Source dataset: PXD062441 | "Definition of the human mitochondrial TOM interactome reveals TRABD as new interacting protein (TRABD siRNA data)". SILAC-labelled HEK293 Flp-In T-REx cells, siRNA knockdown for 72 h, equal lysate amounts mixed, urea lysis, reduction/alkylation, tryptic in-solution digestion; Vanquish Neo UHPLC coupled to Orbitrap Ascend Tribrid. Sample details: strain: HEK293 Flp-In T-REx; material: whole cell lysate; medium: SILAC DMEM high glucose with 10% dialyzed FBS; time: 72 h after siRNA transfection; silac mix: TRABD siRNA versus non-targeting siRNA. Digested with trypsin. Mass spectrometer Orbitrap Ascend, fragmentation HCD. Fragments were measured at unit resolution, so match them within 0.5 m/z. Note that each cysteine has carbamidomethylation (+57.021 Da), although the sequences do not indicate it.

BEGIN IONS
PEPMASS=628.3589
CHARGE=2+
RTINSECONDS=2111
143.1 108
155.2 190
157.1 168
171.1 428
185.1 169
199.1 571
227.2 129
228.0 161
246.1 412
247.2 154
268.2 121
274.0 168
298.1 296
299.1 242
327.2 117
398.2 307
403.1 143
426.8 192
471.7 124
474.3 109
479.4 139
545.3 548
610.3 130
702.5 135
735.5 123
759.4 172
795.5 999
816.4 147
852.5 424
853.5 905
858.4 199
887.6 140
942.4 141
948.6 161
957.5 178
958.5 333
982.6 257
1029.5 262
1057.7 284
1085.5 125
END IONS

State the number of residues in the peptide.
11 residues in total.

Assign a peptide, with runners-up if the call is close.
VVVYPSNQTLK[+8.0142], confident, 99%

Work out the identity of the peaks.
155.2 y_1
268.2 y_2
795.5 y_7
398.2 y_7²⁺
958.5 y_8
1057.7 y_9
199.1 b_2
298.1 b_3
759.4 b_7
887.6 b_8
479.4 y_4-H2O
171.1 a_2

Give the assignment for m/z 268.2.
m/z 268.2, ion y_2, the last 2 residues (LK), charge 1+.